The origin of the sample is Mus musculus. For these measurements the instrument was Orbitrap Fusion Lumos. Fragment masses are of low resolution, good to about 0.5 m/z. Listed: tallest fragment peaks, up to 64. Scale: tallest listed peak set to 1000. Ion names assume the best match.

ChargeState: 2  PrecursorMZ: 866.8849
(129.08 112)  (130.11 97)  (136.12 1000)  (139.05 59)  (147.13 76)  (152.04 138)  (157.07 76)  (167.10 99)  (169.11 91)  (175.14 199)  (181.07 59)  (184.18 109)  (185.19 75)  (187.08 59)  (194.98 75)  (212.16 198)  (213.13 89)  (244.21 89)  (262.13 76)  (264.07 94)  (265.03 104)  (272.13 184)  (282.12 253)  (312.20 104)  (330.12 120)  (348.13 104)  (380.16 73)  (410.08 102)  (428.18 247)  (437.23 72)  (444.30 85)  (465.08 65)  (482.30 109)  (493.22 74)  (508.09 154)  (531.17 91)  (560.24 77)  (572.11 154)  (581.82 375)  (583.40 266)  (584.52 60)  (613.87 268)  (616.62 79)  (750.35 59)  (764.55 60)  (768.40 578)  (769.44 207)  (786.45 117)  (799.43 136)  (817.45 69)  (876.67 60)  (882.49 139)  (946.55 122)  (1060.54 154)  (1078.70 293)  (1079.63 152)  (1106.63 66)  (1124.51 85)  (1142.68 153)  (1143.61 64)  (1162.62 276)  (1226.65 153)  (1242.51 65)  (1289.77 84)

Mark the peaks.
{"y1": 175.14, "y2": 272.13, "y4": 482.30, "y5": 583.40, "y7": 799.43, "y8": 946.55, "y10": 1142.68, "y10(2+)": 572.11, "b2": 265.03, "b3": 380.16, "y1-H2O": 157.07, "b2-H3PO4": 167.10, "b3-H3PO4": 282.12, "b5-H3PO4": 493.22, "y5 isotope": 584.52, "y10 isotope": 1143.61}

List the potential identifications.
S[Phospho]PDPNPVM[Oxidation]TDTPIPR (very high, 99%)